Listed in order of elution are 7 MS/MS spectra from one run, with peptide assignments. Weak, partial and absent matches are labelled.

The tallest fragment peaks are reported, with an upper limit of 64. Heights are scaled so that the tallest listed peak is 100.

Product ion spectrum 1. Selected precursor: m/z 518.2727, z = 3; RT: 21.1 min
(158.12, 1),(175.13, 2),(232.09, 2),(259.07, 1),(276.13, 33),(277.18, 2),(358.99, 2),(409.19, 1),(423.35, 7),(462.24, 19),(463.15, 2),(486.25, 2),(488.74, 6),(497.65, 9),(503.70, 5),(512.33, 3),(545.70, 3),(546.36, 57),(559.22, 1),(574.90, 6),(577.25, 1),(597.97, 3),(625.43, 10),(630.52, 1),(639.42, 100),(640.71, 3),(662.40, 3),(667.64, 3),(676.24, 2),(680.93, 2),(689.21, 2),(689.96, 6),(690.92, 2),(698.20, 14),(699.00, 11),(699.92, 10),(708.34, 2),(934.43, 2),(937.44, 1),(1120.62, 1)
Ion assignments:
m/z 276.13: y2
m/z 423.35: b3++
m/z 462.24: y4
m/z 463.15: y4 isotope
m/z 488.74: b4++
m/z 512.33: precursor-H2O+++
m/z 546.36: b5++
m/z 574.90: b6++
m/z 577.25: y5
m/z 597.97: y8++
m/z 639.42: b7++
m/z 680.93: b8-H2O++
m/z 689.96: b8++
m/z 708.34: y6
Best hit: [TMT6plex]-EK[TMT6plex]EMN[Deamidated]GETR, very strong
Mass error: -0.4 ppm
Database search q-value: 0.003
Protein's organism: Homo sapiens
Stretches of unproven order: K2-E3

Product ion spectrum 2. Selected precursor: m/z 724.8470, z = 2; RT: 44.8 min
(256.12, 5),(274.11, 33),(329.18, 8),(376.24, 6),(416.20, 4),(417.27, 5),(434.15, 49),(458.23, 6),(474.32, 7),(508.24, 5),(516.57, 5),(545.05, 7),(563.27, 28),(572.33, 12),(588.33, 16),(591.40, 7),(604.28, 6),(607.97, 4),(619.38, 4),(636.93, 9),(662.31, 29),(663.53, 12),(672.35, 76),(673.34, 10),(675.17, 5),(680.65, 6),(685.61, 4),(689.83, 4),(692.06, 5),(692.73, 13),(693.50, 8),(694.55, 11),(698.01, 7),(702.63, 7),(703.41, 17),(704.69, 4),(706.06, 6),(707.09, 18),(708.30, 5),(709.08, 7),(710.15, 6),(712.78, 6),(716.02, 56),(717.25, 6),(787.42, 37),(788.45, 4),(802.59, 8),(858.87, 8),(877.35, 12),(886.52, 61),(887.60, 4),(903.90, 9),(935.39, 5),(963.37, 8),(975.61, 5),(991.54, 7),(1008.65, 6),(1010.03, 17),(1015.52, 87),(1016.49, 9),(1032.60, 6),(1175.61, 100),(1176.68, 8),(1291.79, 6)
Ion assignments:
m/z 256.12: y3-H2O
m/z 274.11: y3
m/z 416.20: y4-H2O
m/z 434.15: y4
m/z 458.23: b2
m/z 563.27: y5
m/z 572.33: b3
m/z 662.31: y6
m/z 716.02: precursor-H2O++
m/z 787.42: b6
m/z 788.45: b6 isotope
m/z 877.35: y9
m/z 886.52: b7
m/z 887.60: b7 isotope
m/z 991.54: y10
m/z 1015.52: b8
m/z 1016.49: b8 isotope
m/z 1175.61: b9
m/z 1176.68: b9 isotope
Best hit: [TMT6plex]-DINSGAVEC[Carbamidomethyl]PAS, very strong
Mass error: -1.5 ppm
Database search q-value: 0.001
Protein's organism: Homo sapiens
Stretches of unproven order: D1-I2, S4-A6, P10-S12

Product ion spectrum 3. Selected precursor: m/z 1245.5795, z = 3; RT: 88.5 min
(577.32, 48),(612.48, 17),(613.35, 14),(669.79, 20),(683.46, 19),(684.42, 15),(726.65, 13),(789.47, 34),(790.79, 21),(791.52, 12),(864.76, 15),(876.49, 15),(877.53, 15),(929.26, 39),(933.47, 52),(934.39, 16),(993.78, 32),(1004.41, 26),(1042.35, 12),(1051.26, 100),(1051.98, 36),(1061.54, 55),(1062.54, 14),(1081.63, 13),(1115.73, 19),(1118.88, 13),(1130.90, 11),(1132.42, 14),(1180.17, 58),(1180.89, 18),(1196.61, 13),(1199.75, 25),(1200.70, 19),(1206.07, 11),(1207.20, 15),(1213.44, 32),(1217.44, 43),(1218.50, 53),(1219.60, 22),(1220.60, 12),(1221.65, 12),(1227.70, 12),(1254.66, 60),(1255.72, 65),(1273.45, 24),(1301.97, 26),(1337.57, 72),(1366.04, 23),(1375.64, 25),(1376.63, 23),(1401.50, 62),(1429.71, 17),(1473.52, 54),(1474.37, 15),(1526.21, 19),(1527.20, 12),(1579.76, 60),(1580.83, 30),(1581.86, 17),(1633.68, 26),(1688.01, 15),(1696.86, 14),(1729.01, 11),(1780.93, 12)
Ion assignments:
m/z 577.32: y5
m/z 612.48: b3
m/z 683.46: b4
m/z 789.47: y7
m/z 791.52: b12++
m/z 876.49: y8
m/z 933.47: y9
m/z 934.39: y9 isotope
m/z 1004.41: y10 or y20++
m/z 1051.26: b16++
m/z 1061.54: y11
m/z 1062.54: y11 isotope
m/z 1132.42: y12
m/z 1180.89: b18++
m/z 1301.97: b21++
m/z 1337.57: b22++
m/z 1366.04: b23++
m/z 1375.64: y15
m/z 1376.63: y15 isotope
m/z 1401.50: b24++
m/z 1473.52: b26++
m/z 1579.76: b28++
m/z 1633.68: y17
m/z 1688.01: b30-H2O++
m/z 1696.86: b30++
m/z 1729.01: b13
m/z 1780.93: b32++
Best hit: [TMT6plex]-RILAPGEEEN[Deamidated]LEFEEDEEEGGAGAGSPDSFPAR, moderate; else [TMT6plex]-RILAPGEEENLEFEEDEEEGGAGAGSPDSFPAR at M+1, very weak
Deamidation and a 13C precursor both add about 1 Da.
Protein's organism: Homo sapiens

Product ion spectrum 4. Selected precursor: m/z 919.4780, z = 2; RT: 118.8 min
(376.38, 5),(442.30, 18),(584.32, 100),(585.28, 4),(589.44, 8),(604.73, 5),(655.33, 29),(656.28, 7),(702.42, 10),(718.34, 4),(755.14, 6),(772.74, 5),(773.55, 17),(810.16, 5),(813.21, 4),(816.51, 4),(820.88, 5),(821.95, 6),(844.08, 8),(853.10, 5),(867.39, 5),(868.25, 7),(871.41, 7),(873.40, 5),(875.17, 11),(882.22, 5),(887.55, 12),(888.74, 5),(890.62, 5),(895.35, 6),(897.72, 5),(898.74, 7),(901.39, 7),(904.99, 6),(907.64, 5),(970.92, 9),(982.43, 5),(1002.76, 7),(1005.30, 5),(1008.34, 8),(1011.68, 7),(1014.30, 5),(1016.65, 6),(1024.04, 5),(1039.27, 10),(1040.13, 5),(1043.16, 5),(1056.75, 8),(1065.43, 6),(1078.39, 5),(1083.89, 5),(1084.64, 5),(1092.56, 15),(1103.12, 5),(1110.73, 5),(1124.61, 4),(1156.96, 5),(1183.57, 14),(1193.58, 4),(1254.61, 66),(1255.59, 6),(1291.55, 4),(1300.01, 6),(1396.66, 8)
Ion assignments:
m/z 442.30: b2
m/z 584.32: y5
m/z 585.28: y5 isotope
m/z 589.44: b3
m/z 655.33: y6
m/z 656.28: y6 isotope
m/z 702.42: b4
m/z 773.55: b5
m/z 1065.43: y9
m/z 1084.64: b7
m/z 1183.57: b8
m/z 1254.61: b9
m/z 1255.59: b9 isotope
m/z 1396.66: y12
Best hit: [TMT6plex]-LVFLAC[Carbamidomethyl]C[Trioxidation]VAPTNPR, strong
Mass error: -0.8 ppm
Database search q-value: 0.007
Protein's organism: Homo sapiens
Stretches of unproven order: L1-V2, C6-C7, P10-R14

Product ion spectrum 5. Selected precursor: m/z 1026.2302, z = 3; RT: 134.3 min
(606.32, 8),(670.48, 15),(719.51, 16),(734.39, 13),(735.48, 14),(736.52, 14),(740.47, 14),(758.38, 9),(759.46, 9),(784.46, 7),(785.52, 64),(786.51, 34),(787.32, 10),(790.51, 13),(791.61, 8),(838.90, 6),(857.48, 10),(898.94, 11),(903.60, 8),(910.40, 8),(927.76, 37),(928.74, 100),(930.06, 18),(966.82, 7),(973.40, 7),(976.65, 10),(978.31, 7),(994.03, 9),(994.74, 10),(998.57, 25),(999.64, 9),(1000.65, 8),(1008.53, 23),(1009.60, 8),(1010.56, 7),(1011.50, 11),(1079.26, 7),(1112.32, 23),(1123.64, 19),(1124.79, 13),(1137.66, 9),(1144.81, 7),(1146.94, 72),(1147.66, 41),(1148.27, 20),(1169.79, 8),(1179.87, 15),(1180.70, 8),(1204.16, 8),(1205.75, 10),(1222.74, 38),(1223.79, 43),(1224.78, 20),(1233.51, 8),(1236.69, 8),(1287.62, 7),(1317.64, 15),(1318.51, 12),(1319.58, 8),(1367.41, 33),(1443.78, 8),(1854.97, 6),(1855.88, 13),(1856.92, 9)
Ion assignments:
m/z 606.32: y3
m/z 670.48: b4
m/z 719.51: y4
m/z 785.52: b5
m/z 786.51: b5 isotope
m/z 790.51: y5
m/z 791.61: y5 isotope
m/z 927.76: y6 or y17++
m/z 998.57: y7
m/z 999.64: y7 isotope
m/z 1123.64: b8
m/z 1124.79: b8 isotope
m/z 1137.66: y21-H2O++
m/z 1146.94: y21++
m/z 1179.87: b22++
m/z 1204.16: y22++
m/z 1205.75: b9-NH3
m/z 1222.74: b9
m/z 1317.64: y24++
m/z 1854.97: y17
Best hit: [TMT6plex]-N[Deamidated]VLLDPQLVPGGGASEMAVAHALTEK[TMT6plex], moderate

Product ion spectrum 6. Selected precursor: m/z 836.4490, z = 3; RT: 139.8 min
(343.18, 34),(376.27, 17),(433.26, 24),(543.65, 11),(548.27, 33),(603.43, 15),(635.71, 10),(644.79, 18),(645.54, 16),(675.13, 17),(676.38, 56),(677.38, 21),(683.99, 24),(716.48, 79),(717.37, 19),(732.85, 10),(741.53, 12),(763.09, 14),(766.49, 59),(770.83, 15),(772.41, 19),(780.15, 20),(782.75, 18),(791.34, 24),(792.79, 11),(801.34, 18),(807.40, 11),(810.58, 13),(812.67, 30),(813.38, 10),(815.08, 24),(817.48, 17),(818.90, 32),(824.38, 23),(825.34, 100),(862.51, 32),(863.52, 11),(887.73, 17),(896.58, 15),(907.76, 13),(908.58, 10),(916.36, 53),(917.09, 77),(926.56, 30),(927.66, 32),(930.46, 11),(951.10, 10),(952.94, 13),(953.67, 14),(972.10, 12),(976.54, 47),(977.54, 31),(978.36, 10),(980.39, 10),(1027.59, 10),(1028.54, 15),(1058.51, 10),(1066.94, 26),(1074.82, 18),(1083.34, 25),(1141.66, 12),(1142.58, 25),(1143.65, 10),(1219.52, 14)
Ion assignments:
m/z 343.18: b1
m/z 376.27: y1
m/z 433.26: y2
m/z 548.27: y3
m/z 603.43: b3
m/z 644.79: b9++
m/z 676.38: y4
m/z 677.38: y4 isotope
m/z 683.99: y9++
m/z 716.48: b4
m/z 717.37: b4 isotope
m/z 766.49: b11++
m/z 791.34: y11++
m/z 862.51: y5
m/z 863.52: y5 isotope
m/z 896.58: y13++
m/z 916.36: b13++
m/z 926.56: b6
m/z 952.94: y14++
m/z 976.54: y6
m/z 977.54: y6 isotope
m/z 1027.59: b7
m/z 1083.34: y16++
m/z 1141.66: b8
m/z 1219.52: y8
Best hit: [TMT6plex]-IPYLPITNFN[Deamidated]QNWQDGK[TMT6plex], weak; else [TMT6plex]-IPYLPITNFNQ[Deamidated]NWQDGK[TMT6plex], very weak; else [TMT6plex]-IPYLPITN[Deamidated]FNQNWQDGK[TMT6plex], very weak; else [TMT6plex]-IPYLPITNFNQN[Deamidated]WQDGK[TMT6plex], very weak
Localization is not certain.
Protein's organism: Homo sapiens

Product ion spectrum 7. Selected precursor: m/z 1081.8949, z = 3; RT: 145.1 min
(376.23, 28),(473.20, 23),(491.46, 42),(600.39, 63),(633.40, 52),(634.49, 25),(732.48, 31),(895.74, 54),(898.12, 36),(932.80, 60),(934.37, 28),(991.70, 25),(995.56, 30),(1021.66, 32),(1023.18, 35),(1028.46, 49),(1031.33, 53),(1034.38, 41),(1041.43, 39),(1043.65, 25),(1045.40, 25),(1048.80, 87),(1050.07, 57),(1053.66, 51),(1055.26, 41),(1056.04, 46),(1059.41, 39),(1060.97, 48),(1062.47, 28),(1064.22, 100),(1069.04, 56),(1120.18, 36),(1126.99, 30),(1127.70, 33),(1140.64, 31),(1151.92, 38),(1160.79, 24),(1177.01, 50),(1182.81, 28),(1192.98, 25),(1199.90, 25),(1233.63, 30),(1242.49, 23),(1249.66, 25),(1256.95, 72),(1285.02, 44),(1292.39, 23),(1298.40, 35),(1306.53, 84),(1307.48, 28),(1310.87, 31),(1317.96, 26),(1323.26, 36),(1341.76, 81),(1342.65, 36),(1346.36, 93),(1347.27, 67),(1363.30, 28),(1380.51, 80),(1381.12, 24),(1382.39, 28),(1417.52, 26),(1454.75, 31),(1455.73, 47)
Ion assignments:
m/z 376.23: y1
m/z 473.20: y2-H2O
m/z 491.46: y2
m/z 600.39: b3
m/z 633.40: y4
m/z 634.49: y4 isotope
m/z 732.48: y5
m/z 895.74: y15++
m/z 932.80: b15++
m/z 991.70: y8
m/z 1043.65: y18-H2O++
m/z 1062.47: b17++
m/z 1126.99: b18++
m/z 1140.64: b8
m/z 1192.98: b19++
m/z 1249.66: y10-H2O
m/z 1256.95: b21++
m/z 1306.53: b22++
m/z 1341.76: b23++
m/z 1380.51: y11
m/z 1454.75: b11
Best hit: [TMT6plex]-ELQPSNLEADQPLQAIM[Oxidation]EMGAVAADK[TMT6plex], strong
Mass error: +1.9 ppm
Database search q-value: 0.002
Protein's organism: Homo sapiens
Stretches of unproven order: E1-Q3, P4-E8, A9-Q11, P12-A15, I16-M17, G20-A21

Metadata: Organism of origin: Homo sapiens. Sample conditions: fraction: 5. Digestion protease: trypsin. Note that the data were acquired on Orbitrap Fusion Lumos with CID fragmentation. The fragment scans are low resolution (about ±0.5 m/z).